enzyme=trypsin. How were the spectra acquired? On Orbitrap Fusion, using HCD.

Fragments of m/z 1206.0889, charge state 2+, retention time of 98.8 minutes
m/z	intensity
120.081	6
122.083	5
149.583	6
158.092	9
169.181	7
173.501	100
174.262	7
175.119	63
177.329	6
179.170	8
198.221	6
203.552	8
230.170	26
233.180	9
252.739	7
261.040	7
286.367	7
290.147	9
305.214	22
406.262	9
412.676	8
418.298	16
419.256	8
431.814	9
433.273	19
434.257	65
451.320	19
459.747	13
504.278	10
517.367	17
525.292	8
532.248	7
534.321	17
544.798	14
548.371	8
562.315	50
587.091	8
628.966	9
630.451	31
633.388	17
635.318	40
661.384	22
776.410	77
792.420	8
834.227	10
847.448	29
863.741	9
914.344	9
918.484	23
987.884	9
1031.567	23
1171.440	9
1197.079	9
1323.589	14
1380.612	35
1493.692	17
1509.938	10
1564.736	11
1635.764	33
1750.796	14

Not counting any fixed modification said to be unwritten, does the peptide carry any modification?
Yes, report a TMTpro tag on the N-terminus.

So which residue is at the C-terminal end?
Arginine, symbol R.

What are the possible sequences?
(tmtpro)-EQVDAALGAEEMVEMLTDR, probability 99%

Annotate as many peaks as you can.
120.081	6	unknown
122.083	5	unknown
149.583	6	unknown
158.092	9	y1-NH3
169.181	7	unknown
173.501	100	unknown
174.262	7	unknown
175.119	63	y1
177.329	6	unknown
179.170	8	unknown
198.221	6	unknown
203.552	8	unknown
230.170	26	unknown
233.180	9	unknown
252.739	7	unknown
261.040	7	unknown
286.367	7	unknown
290.147	9	y2
305.214	22	whole tag
406.262	9	a1
412.676	8	unknown
418.298	16	unknown
419.256	8	unknown
431.814	9	unknown
433.273	19	unknown
434.257	65	b1
451.320	19	unknown
459.747	13	unknown
504.278	10	y4
517.367	17	unknown
525.292	8	unknown
532.248	7	unknown
534.321	17	a2
544.798	14	unknown
548.371	8	unknown
562.315	50	b2
587.091	8	unknown
628.966	9	unknown
630.451	31	unknown
633.388	17	a3
635.318	40	y5
661.384	22	b3
776.410	77	b4
792.420	8	unknown
834.227	10	unknown
847.448	29	b5
863.741	9	unknown
914.344	9	unknown
918.484	23	b6
987.884	9	unknown
1031.567	23	b7
1171.440	9	unknown
1197.079	9	prec-H2O(2+)
1323.589	14	y11
1380.612	35	y12
1493.692	17	y13
1509.938	10	unknown
1564.736	11	y14
1635.764	33	y15
1750.796	14	y16

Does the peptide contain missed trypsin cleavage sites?
No site was missed.